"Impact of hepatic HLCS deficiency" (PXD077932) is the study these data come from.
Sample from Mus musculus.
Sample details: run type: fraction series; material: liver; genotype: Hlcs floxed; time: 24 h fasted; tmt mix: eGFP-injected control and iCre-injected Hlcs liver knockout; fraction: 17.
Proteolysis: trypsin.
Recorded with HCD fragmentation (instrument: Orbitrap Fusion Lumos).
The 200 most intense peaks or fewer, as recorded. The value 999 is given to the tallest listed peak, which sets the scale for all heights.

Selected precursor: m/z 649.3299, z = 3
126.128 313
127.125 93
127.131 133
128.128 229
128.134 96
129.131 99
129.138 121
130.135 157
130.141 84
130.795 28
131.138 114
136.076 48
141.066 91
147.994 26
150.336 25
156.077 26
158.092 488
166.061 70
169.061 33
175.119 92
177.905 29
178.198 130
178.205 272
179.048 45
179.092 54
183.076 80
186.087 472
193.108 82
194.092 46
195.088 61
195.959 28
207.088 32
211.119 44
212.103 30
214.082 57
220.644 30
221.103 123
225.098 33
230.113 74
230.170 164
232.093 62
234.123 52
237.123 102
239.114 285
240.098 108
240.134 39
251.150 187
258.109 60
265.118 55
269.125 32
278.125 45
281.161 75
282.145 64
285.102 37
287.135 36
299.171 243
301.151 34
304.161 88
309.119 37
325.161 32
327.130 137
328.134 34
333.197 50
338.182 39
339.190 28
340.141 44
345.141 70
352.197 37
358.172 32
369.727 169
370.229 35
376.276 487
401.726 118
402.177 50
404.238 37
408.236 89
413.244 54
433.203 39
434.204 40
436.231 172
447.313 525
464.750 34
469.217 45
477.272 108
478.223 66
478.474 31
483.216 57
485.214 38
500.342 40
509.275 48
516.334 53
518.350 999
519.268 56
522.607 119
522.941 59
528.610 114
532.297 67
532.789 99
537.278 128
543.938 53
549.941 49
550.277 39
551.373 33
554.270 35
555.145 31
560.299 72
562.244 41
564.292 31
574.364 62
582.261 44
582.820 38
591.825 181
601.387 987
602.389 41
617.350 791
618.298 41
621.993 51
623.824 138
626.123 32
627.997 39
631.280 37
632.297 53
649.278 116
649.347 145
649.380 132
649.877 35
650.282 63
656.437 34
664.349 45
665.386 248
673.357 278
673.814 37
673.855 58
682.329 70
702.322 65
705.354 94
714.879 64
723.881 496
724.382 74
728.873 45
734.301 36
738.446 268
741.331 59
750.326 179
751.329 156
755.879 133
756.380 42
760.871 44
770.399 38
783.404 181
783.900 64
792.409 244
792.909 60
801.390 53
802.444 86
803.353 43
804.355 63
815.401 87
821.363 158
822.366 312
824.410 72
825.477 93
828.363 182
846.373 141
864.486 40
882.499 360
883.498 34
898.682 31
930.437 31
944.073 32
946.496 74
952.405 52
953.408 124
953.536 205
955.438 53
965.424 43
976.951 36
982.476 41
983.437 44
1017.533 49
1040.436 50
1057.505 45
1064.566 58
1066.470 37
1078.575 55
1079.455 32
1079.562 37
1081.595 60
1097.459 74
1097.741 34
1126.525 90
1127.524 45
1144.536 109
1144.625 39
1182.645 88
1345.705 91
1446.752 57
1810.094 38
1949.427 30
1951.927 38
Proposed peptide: NAIHTYTQAGSHM(+15.99)AAK(+229.16) (99%)
Modified residues: oxidation on M13 and a TMT 6/10/11-plex tag on K16 | Elemental formula: C80[13C]4H133N24[15N]O26S | Intensity explained: 57% | Cleavages seen: 14 of 15 | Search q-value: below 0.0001 | From protein: Catalase (Cat, P24270) | Protein's organism: Mus musculus | Precursor neutral mass: 1944.968 Da | Stretches of unproven order: N1-A2
Assignments:
518.350 y3
601.387 y4-CH4SO
447.313 y2
723.881 y12-CH4SO++
158.092 a2
376.276 y1
186.087 b2
882.499 y7-CH4SO
126.128 reporter ion
673.357 y11-CH4SO++
738.446 y5-CH4SO
665.386 y4
792.409 y13-CH4SO++
299.171 b3
128.128 reporter ion
953.536 y8-CH4SO
591.825 y10-CH4SO++
436.231 b4
369.727 y5-CH4SO++
230.170 tag ion
130.135 reporter ion
623.824 y10++
127.131 reporter ion
755.879 y12++
537.278 b5
129.138 reporter ion
401.726 y5++
131.138 reporter ion
1144.536 b11
477.272 y8-CH4SO++
129.131 reporter ion
128.134 reporter ion
705.354 y11++
825.477 y6-CH4SO
127.125 reporter ion
1345.705 y11-CH4SO
1126.525 b11-H2O
408.236 a4
1182.645 y10-CH4SO
815.401 y13-H2O++
802.444 y5
130.141 reporter ion
281.161 b3-H2O
724.382 y12-CH4SO++ isotope
946.496 y7
824.410 y13++
682.329 b6-H2O
282.145 b3-NH3
792.909 y13-CH4SO++ isotope
1081.595 y9-CH4SO
741.331 b14-H2O++
673.855 y11-CH4SO++ isotope
1446.752 y12-CH4SO
519.268 b5-H2O
801.390 b7
632.297 b12-H2O++
333.197 y4++
402.177 HTY internal
549.941 y13+++
1017.533 y8
136.076 imm Y
509.275 y8++
1057.505 b10
1127.524 b11-H2O isotope
756.380 y12++ isotope
982.476 b9-H2O
602.389 y4-CH4SO isotope
500.342 y3-H2O
550.277 y13+++ isotope
627.997 parent-CH4SO+++
352.197 IHT internal
370.229 y5-CH4SO++ isotope
464.750 y7-H2O++
301.151 TQA internal
883.498 y7-CH4SO isotope
169.061 b2-NH3
358.172 TQAG internal
564.292 y9-H2O++